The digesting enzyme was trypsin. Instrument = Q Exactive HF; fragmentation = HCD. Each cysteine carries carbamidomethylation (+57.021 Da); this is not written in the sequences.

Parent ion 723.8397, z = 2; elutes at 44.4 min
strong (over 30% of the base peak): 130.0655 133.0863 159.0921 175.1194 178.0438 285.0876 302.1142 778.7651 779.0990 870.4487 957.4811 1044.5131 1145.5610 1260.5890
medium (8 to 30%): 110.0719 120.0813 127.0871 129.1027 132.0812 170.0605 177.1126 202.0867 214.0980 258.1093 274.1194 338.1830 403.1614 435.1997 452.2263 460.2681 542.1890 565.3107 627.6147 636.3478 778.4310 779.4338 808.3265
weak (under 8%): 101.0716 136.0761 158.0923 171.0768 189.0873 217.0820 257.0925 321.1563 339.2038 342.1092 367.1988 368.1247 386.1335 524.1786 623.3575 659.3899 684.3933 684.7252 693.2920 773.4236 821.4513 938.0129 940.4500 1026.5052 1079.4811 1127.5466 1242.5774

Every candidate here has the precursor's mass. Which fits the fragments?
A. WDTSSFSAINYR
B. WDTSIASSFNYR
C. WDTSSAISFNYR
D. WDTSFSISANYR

Answer: A

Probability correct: 99%
Identified fragments:
y1	175.1194
y2	338.1830
y3	452.2263
y4	565.3107
y5	636.3478
y7	870.4487
y8	957.4811
y9	1044.5131
y10	1145.5610
y11	1260.5890
b2	302.1142
b3	403.1614
y1-NH3	158.0923
y2-NH3	321.1563
y3-NH3	435.1997
y8-NH3	940.4500
y9-H2O	1026.5052
y10-H2O	1127.5466
y11-H2O	1242.5774
a2	274.1194
int(TS-H2O)	171.0768
int(TS)	189.0873
int(DT)	217.0820
imm(F)	120.0813
imm(Y)	136.0761
imm(W)	159.0921